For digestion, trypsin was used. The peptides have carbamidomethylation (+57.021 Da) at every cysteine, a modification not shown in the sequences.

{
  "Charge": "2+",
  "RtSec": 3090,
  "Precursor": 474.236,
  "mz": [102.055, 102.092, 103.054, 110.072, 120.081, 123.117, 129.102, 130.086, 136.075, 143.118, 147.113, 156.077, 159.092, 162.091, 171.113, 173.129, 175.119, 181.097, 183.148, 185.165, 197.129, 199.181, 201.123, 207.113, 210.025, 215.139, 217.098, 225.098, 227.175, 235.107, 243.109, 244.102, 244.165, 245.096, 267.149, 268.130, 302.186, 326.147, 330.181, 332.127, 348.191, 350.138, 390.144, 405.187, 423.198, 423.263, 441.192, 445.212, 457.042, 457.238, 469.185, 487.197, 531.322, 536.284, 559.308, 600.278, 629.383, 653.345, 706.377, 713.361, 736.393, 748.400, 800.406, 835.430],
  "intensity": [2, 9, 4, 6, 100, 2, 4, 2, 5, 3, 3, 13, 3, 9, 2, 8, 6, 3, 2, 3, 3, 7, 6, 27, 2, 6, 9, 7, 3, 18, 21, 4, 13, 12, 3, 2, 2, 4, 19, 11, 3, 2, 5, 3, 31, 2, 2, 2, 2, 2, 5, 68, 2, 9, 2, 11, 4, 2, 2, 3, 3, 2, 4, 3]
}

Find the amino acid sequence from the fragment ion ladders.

The precursor has m/z 474.236 and charge 2+, which gives a neutral mass of 946.457 Da.

y ions: C-terminus first, starting mass water plus a proton (19.018):
y1 156.077: +137.059 = H
y2 243.109: +87.032 = S
y3 390.144: +147.035 = M(+15.99)
y4 487.197: +97.053 = P
y5 600.278: +113.081 = L/I
y6 713.361: +113.083 = L/I
MH+ minus the last y ion: 234.10 = perhaps A + Y, or F + S, or H + P (order unknown)

b ladder, starting at 1.007 for a proton, read from the N-terminus:
b2 235.107: +234.100 = perhaps A + Y, or F + S, or H + P (order unknown)
b3 348.191: +113.084 = L/I

Reading, N- to C-terminus: (234.100 Da)LLPM(ox)SH (unresolved stretches are given as masses). L = Leu or Ile.

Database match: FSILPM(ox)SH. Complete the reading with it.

234.100 Da is FS, whose residues add up to 234.100.
Its calculated mass is 946.458 Da, and the precursor gives 946.457.

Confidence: 98%
Fragment matches:
110.072 immonium H
120.081 immonium F
156.077 y(1)
173.129 SI-28 internal
199.181 IL-28 internal
201.123 SI internal
207.113 a(2)
217.098 b(2)-18
225.098 y(2)-18
227.175 IL internal
235.107 b(2)
243.109 y(2)
244.102 y(4)^2+
245.096 PM(ox) internal
326.147 y(3)-64
330.181 b(3)-18
332.127 PM(ox)S internal
348.191 b(3)
390.144 y(3)
423.198 y(4)-64
445.212 LPM(ox)S internal
469.185 y(4)-18
487.197 y(4)
536.284 y(5)-64
600.278 y(5)
713.361 y(6)
736.393 y(7)-64